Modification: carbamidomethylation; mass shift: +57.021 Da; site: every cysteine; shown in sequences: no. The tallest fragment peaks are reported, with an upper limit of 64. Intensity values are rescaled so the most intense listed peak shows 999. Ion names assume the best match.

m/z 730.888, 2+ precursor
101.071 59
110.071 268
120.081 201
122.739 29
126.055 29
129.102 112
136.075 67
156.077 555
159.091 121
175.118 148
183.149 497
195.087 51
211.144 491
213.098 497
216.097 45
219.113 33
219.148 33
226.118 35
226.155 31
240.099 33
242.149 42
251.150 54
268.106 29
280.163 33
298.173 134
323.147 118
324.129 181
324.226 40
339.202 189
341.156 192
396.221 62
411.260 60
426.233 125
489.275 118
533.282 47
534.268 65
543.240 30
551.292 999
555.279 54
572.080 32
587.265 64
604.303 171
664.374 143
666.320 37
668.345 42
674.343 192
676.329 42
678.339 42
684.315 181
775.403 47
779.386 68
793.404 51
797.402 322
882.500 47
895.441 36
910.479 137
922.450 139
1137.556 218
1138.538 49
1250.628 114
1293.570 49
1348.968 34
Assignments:
m/z 101.071: imm(Q)
m/z 110.071: imm(H)
m/z 156.077: y1
m/z 183.149: a2
m/z 195.087: y2-H2O
m/z 211.144: b2
m/z 213.098: y2
m/z 216.097: internal SQ
m/z 242.149: internal LQ
m/z 280.163: internal PLS-H2O
m/z 298.173: internal PLS
m/z 323.147: y3-H2O
m/z 324.129: y3-NH3
m/z 324.226: b3
m/z 339.202: internal PLQ
m/z 341.156: y3
m/z 396.221: internal PLQG
m/z 411.260: b4
m/z 426.233: internal PLSQ
m/z 534.268: y5-NH3
m/z 551.292: y5
m/z 555.279: internal PLSQE
m/z 664.374: y6
m/z 674.343: y12++
m/z 684.315: internal PLSQEE
m/z 775.403: y7-H2O
m/z 779.386: b7-H2O
m/z 797.402: b7
m/z 910.479: b8
m/z 922.450: y8
m/z 1137.556: y10
m/z 1250.628: y11
Top candidate: IPLSQEEIPLQGH
Certainty: 99%
Molecular formula: C65H105N17O21
Theoretical neutral mass: 1459.7671 Da
Source protein: Methylcrotonoyl-CoA carboxylase subunit alpha, mitochondrial (Mccc1, Q99MR8)
Organism: Mus musculus

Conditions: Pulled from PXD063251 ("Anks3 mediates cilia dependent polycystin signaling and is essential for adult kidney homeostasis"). In terms of species, the sample is from Mus musculus. Experimental condition: strain: Pkd1 flox/flox; Pax8rtTA; TetOCre; material: primary kidney cell culture; extract: anti-Anks3 immunoprecipitate, 75 kDa gel band. The protease here was trypsin. The experiment used Q Exactive Plus as its mass spectrometer.